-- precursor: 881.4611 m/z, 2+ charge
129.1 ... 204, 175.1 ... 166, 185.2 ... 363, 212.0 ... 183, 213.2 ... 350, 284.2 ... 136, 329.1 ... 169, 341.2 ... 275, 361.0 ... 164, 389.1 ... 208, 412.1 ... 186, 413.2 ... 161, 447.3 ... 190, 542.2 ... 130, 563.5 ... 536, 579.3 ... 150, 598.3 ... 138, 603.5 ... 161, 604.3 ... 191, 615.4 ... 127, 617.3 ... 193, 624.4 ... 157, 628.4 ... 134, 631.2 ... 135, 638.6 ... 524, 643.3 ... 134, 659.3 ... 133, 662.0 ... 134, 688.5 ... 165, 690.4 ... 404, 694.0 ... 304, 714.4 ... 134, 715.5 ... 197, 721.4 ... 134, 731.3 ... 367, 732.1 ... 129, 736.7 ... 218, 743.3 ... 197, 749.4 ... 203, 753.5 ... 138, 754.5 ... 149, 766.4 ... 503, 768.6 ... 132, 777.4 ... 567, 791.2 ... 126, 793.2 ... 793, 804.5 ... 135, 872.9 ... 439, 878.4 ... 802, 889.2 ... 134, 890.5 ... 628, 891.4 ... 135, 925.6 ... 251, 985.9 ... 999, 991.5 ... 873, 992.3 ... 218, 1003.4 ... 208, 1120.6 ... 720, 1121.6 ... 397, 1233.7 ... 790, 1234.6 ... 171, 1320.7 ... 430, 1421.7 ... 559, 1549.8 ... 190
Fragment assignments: {"175.1": "y1 +R", "617.3": "y5", "731.3": "y6 +N", "878.4": "y7 +F", "991.5": "y8 +L", "1120.6": "y9 +E", "1233.7": "y10 +L", "1320.7": "y11 +S", "1421.7": "y12 +T", "1549.8": "y13 +Q", "213.2": "b2 +IV", "341.2": "b3 +Q", "714.4": "y6-NH3", "624.4": "b6-H2O", "753.5": "b7-H2O", "754.5": "b7-NH3", "185.2": "a2", "872.9": "precursor-H2O²⁺", "992.3": "y8 iso1", "1121.6": "y9 iso1", "1234.6": "y10 iso1"}
Shortlist:
#1 IVQTSLELFNQQGER: very strong, 99%
Modifications: none | Theoretical neutral mass: 1760.9057 Da | Mass error: +1.1 ppm | Matched intensity: 42% | Bond coverage: 10 of 14 | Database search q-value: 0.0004 | Precursor neutral mass: 1760.908 Da

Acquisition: Peptides were produced with trypsin as the protease. Instrument and fragmentation method: Orbitrap Fusion, HCD. Fragment m/z values are accurate only to about 0.5.